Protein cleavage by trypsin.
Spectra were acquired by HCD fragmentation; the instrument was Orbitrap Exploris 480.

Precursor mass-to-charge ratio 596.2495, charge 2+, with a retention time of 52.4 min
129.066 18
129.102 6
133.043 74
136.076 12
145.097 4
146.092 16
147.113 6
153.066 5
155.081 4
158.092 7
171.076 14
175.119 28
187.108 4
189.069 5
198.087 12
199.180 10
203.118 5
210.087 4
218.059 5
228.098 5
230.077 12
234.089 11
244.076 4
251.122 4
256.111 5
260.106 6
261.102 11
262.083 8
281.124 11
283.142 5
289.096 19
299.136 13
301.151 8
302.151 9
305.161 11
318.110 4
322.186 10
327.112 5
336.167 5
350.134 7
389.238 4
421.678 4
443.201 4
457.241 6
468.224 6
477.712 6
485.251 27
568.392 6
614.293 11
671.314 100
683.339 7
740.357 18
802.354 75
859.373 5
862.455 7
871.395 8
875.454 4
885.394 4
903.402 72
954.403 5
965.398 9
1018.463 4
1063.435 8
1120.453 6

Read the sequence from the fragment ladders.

The precursor at m/z 596.2495 with charge 2+ has a neutral mass of 1190.484 Da.

y-ion ladder, read starting at the C-terminus, from H2O plus a proton (19.018):
y1 175.119: +156.101 = R
y2 322.186: +147.067 = F
y3 485.251: +163.065 = Y
y4 614.293: +129.042 = E
y5 671.314: +57.021 = G
y6 802.354: +131.040 = M
y7 903.402: +101.048 = T
y8 1063.435: +160.033 = C(+57.02)
y9 1120.453: +57.018 = G
What is left from the last y ion to MH+: 71.04 = A

In the b series, reading runs from the N-terminus and begins at a proton (1.007):
b(n) 129.066: +128.059 = perhaps Q, or A + G (order unknown)
b(n) 289.096: +160.030 = C(+57.02)

The peptide matched here is AGC(cam)TMGEYFR; its mass is calculated as 1190.485 Da.

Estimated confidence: 99%
Peak annotations: y5+ (671.314), y6+ (802.354), imm C(cam) (133.043), y7+ (903.402), y1+ (175.119), y3+ (485.251), b3+ (289.096), b2+ (129.066), imm Y (136.076), y4+ (614.293), y2-NH3+ (305.161), a3+ (261.102), internal C(cam)T-CO (234.089), y2+ (322.186), internal C(cam)T (262.083), y8+ (1063.435), internal GEY (350.134), y1-NH3+ (158.092), y9+ (1120.453), y3-NH3+ (468.224), internal MG (189.069), internal GC(cam) (218.059), y7-H2O+ (885.394), internal C(cam)T-H2O (244.076), internal MGE (318.110), y7-H2O++ (443.201)